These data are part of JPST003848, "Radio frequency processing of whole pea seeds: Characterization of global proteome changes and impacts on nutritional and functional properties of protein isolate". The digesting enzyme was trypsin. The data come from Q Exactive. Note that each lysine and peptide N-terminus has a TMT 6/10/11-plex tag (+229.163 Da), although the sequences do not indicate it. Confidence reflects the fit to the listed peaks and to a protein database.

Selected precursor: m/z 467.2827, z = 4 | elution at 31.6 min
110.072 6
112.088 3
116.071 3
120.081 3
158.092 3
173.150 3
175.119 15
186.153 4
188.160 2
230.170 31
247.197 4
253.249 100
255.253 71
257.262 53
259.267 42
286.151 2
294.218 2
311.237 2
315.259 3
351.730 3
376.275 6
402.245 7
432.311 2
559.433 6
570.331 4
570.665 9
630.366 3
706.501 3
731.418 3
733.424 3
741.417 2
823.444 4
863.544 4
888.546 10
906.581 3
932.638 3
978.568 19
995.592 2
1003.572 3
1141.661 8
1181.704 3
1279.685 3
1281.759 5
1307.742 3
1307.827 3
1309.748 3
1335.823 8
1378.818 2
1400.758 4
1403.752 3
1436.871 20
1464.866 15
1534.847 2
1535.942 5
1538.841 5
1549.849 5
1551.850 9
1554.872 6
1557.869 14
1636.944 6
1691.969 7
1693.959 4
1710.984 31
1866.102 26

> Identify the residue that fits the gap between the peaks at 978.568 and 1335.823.
gap=357.255; residue=lysine (K) with a TMT 6/10/11-plex tag; residue mass=357.258

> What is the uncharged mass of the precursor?
Take the m/z, subtract 1.00728, multiply what remains by 4, and you get 1865.102 Da.

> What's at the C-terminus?
The residue is arginine (R).

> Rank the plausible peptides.
KFEDKEVQR
Estimated confidence: 99%
Other candidates: none

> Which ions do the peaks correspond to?
y1+: 175.119
y3+: 402.245
y5+: 888.546
y6+: 1003.572
y8+: 1279.685
b1++: 294.218
b3+: 863.544
b4+: 978.568
b5+: 1335.823
b6+: 1464.866
y1-NH3+: 158.092
y2-NH3+: 286.151
a1+: 559.433
a2+: 706.501
a5+: 1307.827
a6+: 1436.871
precursor+: 1866.102
R-NH3 immonium: 112.088
F immonium: 120.081
intact tag: 230.170

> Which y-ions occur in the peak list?
y1, y3, y5, y6 and y8.